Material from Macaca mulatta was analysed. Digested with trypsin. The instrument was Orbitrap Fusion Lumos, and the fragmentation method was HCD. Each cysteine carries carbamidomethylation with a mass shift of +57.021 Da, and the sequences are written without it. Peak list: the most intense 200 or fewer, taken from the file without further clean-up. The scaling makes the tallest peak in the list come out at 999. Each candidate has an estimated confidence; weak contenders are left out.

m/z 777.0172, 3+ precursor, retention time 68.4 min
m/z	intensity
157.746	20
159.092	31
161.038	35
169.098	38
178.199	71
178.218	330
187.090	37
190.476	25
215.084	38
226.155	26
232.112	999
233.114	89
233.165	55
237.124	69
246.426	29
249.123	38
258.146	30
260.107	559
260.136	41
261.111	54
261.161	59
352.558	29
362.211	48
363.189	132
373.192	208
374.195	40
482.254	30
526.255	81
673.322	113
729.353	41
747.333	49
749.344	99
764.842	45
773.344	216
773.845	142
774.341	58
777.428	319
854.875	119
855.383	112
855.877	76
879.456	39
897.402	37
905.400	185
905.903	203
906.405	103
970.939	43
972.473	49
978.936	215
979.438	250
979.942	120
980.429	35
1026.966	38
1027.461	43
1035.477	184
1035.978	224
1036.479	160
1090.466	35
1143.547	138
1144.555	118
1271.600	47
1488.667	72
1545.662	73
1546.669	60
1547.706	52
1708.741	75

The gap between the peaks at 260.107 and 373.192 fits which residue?
The spacing comes out at 113.085. That corresponds to leucine or isoleucine (L/I), residue mass 113.084.

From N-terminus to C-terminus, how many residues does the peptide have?
The peptide has 20 residues.

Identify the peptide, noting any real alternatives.
CVLFTYGGCQGNGNKFYSEK (prob. 99%)

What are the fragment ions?
mz,ion
232.112,a(2)
233.114,a(2) 13C
233.165,int LF-CO
249.123,int FT
258.146,y(2)-H2O
260.107,b(2)
261.111,b(2) 13C
261.161,int LF
362.211,int LFT
363.189,y(3)
373.192,b(3)
374.195,b(3) 13C
526.255,y(4)
673.322,y(5)
773.344,y(14)++
773.845,y(14)++ 13C
774.341,y(14)++ 13C2
854.875,y(15)++
855.383,y(15)++ 13C
855.877,y(15)++ 13C2
905.400,y(16)++
905.903,y(16)++ 13C
906.405,y(16)++ 13C2
972.473,y(8)
978.936,y(17)++
979.438,y(17)++ 13C
979.942,y(17)++ 13C2
1026.966,y(18)-NH3++
1027.461,y(18)-NH3++ 13C
1035.477,y(18)++
1035.978,y(18)++ 13C
1036.479,y(18)++ 13C2
1143.547,y(10)
1144.555,y(10) 13C
1271.600,y(11)
1488.667,y(13)
1708.741,y(15)

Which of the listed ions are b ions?
b2 and b3.

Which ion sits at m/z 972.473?
Assignment for m/z 972.473: y(8), i.e. the last 8 residues (GNKFYSEK), charge 1+.

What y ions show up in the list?
y3, y4, y5, y8, y10, y11, y13, y14, y15, y16, y17 and y18.